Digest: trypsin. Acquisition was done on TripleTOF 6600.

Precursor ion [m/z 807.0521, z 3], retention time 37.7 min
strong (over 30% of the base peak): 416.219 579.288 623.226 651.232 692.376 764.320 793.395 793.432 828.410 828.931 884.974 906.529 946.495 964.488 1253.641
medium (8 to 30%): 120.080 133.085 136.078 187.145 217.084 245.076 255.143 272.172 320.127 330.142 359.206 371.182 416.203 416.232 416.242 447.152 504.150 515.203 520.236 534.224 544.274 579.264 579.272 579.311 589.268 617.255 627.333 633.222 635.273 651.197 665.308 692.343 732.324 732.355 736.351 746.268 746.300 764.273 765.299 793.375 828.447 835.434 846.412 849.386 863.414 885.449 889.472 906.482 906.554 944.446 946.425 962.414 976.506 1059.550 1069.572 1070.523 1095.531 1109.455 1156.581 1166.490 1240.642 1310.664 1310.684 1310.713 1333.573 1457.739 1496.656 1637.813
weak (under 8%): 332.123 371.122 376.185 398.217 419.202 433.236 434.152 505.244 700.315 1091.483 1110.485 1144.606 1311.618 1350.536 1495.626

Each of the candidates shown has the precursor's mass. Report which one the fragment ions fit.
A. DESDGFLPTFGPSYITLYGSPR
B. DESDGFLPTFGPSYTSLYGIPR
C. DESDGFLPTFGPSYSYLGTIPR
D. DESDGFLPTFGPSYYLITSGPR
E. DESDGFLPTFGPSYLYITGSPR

Chosen: A (DESDGFLPTFGPSYITLYGSPR). Match counts for b and y ions: 24 for A, 19 for B, 19 for C, 20 for D and 22 for E.

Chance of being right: 99%
Annotation: 272.172 is y2, 359.206 is y3, 416.219 is y4, 579.288 is y5, 692.376 is y6, 793.432 is y7, 906.482 is y8, 1069.572 is y9, 1156.581 is y10, 1253.641 is y11, 627.333 is y11 2+, 1310.664 is y12, 1457.739 is y13, 828.410 is y15 2+, 884.974 is y16 2+, 245.076 is b2, 447.152 is b4, 504.150 is b5, 651.232 is b6, 764.320 is b7, 962.414 is b9, 1109.455 is b10, 1166.490 is b11, 1350.536 is b13, 255.143 is y2-NH3, 398.217 is y4-H2O, 889.472 is y8-NH3, 1637.813 is y15-H2O, 633.222 is b6-H2O, 746.300 is b7-H2O, 1091.483 is b10-H2O, 1495.626 is b14-H2O, 217.084 is a2, 623.226 is a6, 320.127 is int. DGF, 120.080 is imm F, 136.078 is imm Y